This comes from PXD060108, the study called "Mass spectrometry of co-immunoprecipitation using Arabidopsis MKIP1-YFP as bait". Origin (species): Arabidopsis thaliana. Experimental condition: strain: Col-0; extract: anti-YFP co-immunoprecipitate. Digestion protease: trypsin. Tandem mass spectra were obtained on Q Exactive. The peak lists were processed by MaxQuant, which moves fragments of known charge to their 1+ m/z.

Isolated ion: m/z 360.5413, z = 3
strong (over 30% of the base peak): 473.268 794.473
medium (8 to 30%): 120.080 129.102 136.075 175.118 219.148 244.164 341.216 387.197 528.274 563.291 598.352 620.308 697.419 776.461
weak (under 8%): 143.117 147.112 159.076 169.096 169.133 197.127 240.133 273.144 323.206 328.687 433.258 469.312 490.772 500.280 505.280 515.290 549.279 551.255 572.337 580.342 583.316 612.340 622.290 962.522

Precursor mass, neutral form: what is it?
1078.602 Da = 3 × (m/z − 1.00728).

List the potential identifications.
1. VDAPVEKPPK (0.99)

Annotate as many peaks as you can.
147.11,y1
244.16,y2
341.22,y3
469.31,y4
598.35,y5
697.42,y6
794.47,y7
433.26,y8^2+
490.77,y9^2+
129.10,y1-H2O
323.21,y3-H2O
580.34,y5-H2O
776.46,y7-H2O
962.52,y9-H2O
169.10,internal AP
169.13,internal PV-CO
197.13,internal PV

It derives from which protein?
Large ribosomal subunit protein eL6y (RPL6B, Q9C9C6), residues 54 to 63 (other genes whose proteins hold it: 4).

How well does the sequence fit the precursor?
From the calculated m/z, 360.5414, an error of -0.2 ppm follows.

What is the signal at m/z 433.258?
Assignment for m/z 433.258: y8^2+, i.e. the last 8 residues (APVEKPPK), charge 2+.

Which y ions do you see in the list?
y1, y2, y3, y4, y5, y6, y7, y8 and y9.